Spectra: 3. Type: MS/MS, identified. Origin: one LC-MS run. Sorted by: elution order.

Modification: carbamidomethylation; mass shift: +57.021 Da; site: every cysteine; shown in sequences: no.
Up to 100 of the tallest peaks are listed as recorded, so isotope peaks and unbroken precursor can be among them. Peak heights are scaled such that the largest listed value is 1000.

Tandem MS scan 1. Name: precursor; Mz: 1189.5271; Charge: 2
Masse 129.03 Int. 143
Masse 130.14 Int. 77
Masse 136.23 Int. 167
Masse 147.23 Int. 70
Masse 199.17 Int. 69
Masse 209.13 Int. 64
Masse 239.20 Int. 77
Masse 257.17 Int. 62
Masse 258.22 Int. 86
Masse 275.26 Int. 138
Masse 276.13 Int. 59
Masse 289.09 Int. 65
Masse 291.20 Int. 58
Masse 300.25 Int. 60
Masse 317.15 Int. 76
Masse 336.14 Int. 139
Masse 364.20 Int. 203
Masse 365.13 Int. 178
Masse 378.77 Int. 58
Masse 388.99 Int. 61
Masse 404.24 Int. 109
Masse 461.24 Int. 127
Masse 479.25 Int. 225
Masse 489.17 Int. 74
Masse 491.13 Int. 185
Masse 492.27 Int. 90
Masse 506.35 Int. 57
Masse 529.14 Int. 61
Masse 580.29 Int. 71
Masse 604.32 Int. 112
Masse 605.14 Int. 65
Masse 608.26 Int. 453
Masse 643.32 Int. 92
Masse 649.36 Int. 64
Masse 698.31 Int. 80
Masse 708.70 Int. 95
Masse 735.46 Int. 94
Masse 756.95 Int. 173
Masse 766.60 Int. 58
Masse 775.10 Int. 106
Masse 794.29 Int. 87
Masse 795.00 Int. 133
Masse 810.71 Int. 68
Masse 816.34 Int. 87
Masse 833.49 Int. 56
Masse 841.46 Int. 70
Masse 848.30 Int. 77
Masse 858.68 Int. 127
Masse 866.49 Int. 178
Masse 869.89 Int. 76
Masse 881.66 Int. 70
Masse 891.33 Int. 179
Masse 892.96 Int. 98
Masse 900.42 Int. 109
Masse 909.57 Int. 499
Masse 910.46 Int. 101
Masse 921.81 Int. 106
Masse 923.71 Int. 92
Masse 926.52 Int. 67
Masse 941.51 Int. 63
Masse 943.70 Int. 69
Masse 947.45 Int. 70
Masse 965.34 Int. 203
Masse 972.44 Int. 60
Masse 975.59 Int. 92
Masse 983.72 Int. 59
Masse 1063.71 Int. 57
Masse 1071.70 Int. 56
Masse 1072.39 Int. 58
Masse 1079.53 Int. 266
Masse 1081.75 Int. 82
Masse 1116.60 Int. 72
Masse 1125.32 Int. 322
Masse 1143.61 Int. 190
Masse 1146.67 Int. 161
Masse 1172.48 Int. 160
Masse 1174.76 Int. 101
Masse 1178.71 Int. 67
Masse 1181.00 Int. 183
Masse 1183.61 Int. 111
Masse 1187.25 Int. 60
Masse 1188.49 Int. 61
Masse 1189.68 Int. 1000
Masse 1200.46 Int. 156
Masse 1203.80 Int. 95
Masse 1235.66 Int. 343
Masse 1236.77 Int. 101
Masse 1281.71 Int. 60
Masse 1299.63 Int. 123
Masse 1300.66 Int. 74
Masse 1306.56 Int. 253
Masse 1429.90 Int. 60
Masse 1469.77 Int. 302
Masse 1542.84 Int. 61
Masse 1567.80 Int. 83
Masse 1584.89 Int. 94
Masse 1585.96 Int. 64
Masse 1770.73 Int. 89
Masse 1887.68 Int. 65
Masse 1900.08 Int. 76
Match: [Formyl]-TPHDEWDYAGVNVMMLSEQK
Probability correct: 90%
Assignments:
136.23  immonium Y
147.23  y1
199.17  a2
209.13  b2-18
257.17  y2-18
258.22  y2-17
275.26  y2
336.14  a3
364.20  b3
404.24  y3
461.24  b4-18
479.25  b4
491.13  y4
580.29  a5
604.32  y5
608.26  b5
735.46  y6
756.95  b13^2
794.29  b6
866.49  y7
891.33  b7-18
909.57  b7
910.46  b7 isotope
965.34  y8
1072.39  b8
1079.53  y9
1125.32  y19^2
1143.61  b9
1178.71  y10
1181.00  precursor-18^2
1200.46  b10
1235.66  y11
1236.77  y11 isotope
1299.63  b11
1300.66  b11 isotope
1306.56  y12
1469.77  y13
1567.80  y14-17
1584.89  y14
1585.96  y14 isotope
1770.73  y15

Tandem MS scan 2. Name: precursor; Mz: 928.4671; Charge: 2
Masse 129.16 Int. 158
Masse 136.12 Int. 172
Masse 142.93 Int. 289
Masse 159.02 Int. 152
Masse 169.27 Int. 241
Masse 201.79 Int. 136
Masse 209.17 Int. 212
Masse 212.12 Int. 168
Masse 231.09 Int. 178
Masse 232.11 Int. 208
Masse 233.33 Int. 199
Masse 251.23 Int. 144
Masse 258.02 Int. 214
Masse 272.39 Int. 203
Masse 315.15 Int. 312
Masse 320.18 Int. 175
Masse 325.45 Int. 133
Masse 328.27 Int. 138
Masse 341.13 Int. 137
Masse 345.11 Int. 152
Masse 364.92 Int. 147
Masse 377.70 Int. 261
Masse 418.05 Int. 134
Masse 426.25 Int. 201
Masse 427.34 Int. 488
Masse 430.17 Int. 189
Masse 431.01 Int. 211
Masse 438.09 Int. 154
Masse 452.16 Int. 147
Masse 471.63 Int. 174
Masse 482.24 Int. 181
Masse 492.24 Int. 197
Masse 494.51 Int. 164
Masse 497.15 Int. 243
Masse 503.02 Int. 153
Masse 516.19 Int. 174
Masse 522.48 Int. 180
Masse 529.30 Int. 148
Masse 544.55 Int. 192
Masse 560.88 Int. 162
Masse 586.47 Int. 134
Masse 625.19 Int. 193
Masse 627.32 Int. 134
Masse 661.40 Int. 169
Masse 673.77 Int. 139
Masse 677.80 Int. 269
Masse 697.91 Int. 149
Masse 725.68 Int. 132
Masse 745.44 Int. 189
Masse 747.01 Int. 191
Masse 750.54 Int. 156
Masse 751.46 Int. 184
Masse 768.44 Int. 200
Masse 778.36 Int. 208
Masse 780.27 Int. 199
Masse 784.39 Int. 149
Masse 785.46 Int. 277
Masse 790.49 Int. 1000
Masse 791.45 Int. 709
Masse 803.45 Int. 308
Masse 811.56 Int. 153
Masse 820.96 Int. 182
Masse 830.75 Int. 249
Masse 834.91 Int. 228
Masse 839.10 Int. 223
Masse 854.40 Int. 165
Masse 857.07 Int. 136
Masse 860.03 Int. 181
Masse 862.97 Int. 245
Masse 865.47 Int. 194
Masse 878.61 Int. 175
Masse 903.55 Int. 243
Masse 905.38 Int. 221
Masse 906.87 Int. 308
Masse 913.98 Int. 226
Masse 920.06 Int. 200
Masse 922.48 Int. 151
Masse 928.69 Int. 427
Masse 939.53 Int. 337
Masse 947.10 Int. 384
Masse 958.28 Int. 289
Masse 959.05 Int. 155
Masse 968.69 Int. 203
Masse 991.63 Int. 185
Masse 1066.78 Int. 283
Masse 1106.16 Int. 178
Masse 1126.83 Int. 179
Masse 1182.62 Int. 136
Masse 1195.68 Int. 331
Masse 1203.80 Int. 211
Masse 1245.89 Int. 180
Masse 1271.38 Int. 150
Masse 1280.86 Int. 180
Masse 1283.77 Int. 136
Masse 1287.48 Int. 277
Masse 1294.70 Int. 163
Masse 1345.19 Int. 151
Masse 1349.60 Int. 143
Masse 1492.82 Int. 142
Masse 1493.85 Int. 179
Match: YSLPLSEYLPFQAN[Deamidated]GR
Probability correct: 90%
Assignments:
232.11  y2
251.23  b2
529.30  y5-17
661.40  b6
747.01  y13^2
790.49  y7 or b7
803.45  y14^2
903.55  y8
1066.78  b9 or y9
1195.68  y10
1492.82  y13

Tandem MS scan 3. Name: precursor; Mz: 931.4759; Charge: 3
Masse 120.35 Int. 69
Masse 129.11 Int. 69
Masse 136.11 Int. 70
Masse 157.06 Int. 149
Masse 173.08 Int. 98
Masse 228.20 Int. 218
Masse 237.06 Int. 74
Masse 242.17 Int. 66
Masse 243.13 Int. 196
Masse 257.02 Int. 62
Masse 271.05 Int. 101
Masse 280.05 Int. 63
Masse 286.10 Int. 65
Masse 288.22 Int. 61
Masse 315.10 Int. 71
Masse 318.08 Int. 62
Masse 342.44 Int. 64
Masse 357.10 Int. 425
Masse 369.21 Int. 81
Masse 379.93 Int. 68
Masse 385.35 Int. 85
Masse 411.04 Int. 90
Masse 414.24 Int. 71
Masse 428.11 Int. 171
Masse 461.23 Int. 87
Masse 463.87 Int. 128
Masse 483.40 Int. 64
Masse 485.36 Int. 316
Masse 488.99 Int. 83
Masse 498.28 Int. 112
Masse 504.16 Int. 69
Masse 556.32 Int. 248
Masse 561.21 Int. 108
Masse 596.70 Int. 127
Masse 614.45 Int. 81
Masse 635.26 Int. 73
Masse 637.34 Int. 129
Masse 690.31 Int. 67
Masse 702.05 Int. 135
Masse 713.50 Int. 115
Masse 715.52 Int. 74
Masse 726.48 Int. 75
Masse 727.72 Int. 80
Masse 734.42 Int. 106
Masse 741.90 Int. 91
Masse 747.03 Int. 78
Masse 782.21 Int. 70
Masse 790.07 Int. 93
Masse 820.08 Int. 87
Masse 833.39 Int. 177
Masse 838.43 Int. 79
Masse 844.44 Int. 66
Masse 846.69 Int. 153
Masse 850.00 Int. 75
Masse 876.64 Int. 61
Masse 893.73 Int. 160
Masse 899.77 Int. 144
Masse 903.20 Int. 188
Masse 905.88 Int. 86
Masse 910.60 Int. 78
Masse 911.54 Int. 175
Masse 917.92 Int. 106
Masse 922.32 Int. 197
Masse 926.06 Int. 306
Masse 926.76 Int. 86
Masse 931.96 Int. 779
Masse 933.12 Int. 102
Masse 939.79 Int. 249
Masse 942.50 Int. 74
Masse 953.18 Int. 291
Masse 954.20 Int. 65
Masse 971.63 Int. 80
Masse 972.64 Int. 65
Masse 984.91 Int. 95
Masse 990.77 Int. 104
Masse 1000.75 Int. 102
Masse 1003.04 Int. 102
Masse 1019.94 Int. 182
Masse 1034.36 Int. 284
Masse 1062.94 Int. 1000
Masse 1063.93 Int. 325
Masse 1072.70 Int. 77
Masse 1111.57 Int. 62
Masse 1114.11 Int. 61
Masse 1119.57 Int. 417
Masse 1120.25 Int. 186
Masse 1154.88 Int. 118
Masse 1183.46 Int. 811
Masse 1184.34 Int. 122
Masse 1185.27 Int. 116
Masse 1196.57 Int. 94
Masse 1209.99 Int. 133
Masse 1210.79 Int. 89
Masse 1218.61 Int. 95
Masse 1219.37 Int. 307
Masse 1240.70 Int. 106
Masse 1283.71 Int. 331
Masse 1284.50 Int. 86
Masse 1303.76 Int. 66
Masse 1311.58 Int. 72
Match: [Carbamyl]-ALEAGALGYVLKDHASNELFQAFER
Probability correct: 90%
Assignments:
136.11  immonium Y
157.06  y1-18
228.20  b2
286.10  y2-18
357.10  b3
428.11  b4
485.36  b5
556.32  b6
726.48  b8
846.69  y14^2
903.20  y15^2
910.60  y7
1034.36  y17^2
1062.94  y18^2
1119.57  y19^2
1154.88  y20^2
1183.46  y21^2
1218.61  y22^2
1240.70  y10
1311.58  y11

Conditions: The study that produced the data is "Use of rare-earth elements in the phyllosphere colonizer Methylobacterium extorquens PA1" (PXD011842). Source organism: Methylorubrum extorquens PA1. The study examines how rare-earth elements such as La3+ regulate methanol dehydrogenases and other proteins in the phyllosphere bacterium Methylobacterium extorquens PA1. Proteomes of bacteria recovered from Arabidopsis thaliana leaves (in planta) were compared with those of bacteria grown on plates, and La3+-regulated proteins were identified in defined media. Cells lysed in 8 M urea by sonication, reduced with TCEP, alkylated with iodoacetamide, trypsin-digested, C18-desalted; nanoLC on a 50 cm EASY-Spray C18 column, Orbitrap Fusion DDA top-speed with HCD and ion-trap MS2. The sample: strain: PA1; material: bacterial cells. Protease for the digest: trypsin. The peptide ions were fragmented by HCD; the mass spectrometer was Orbitrap Fusion. Fragment masses are of low resolution, good to about 0.5 m/z.